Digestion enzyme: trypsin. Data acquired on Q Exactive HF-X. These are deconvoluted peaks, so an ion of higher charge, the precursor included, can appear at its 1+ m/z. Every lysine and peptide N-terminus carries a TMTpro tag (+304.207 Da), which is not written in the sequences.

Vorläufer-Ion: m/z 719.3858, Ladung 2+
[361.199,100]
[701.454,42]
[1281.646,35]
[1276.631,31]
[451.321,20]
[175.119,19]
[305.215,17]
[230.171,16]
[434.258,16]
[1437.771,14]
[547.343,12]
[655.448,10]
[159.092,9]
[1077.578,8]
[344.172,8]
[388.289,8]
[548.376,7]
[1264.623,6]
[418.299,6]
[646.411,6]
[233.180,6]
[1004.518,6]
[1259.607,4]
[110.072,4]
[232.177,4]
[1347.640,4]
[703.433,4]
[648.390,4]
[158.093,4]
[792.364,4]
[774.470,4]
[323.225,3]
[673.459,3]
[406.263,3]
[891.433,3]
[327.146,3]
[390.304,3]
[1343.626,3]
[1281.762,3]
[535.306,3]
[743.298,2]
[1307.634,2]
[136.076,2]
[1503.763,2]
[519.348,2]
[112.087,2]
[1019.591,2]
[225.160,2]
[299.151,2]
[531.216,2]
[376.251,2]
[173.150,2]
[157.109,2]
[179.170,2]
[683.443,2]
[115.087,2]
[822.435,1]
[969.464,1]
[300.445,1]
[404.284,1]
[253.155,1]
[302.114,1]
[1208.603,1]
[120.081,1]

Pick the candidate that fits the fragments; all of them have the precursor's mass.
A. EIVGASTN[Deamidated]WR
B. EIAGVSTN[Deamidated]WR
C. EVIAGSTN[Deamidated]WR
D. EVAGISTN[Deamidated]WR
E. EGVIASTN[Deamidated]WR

Chosen: A (EIVGASTN[Deamidated]WR).

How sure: near certain
Assigned peaks: 361.199 y2, 175.119 y1, 305.215 intact tag, 434.258 b1, 1437.771 precursor, 547.343 b2, 159.092 immonium W, 1077.578 b8, 344.172 y2-NH3, 646.411 b3, 1004.518 y9, 703.433 b4, 158.093 y1-NH3, 792.364 y7, 774.470 b5, 406.263 a1, 891.433 y8, 519.348 a2, 112.087 immonium R-NH3, 157.109 y1-H2O, 302.114 internal N[Deamidated]W